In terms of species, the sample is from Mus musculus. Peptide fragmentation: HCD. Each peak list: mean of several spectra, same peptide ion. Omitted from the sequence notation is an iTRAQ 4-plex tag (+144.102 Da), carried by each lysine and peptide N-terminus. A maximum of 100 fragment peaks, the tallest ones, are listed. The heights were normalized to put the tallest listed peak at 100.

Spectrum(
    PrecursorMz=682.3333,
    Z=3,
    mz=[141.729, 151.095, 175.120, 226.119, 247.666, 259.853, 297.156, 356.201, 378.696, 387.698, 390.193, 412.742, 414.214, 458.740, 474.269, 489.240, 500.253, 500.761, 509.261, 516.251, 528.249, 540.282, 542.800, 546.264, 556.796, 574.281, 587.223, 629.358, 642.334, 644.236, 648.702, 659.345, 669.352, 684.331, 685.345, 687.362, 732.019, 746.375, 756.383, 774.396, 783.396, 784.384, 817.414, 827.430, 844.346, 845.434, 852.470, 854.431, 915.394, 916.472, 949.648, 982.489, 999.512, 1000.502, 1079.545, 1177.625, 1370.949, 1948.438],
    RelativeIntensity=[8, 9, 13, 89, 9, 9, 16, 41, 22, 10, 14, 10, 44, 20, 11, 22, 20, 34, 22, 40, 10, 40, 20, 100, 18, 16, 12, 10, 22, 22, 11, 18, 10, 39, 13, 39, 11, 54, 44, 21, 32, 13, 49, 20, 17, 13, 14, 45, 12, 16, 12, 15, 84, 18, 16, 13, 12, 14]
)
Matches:
- NMPSLSAATLASLGGTSS(+79.97)R - low, 55%
- NMPSLSAATLASLGGTS(+79.97)SR - very low, 35%
- NMPSLSAATLASLGGT(+79.97)SSR - very low, 10%
Organism: Mus musculus
Peaks accounted for, assuming the first:
ion	m/z
y1+	175.120
b2+	390.193
y5-H3PO4+	489.240
y6-H3PO4+	546.264
b4+	574.281
y5+	587.223
y6+	644.236
y7-H3PO4+	659.345
b5-H2O+	669.352
b5+	687.362
y8-H3PO4+	746.375
b6-H2O+	756.383
b6+	774.396
y9-H3PO4+	817.414
b7-H2O+	827.430
b7+	845.434
y9+	915.394
b8+	916.472
b9-H2O+	999.512
b9-NH3+	1000.502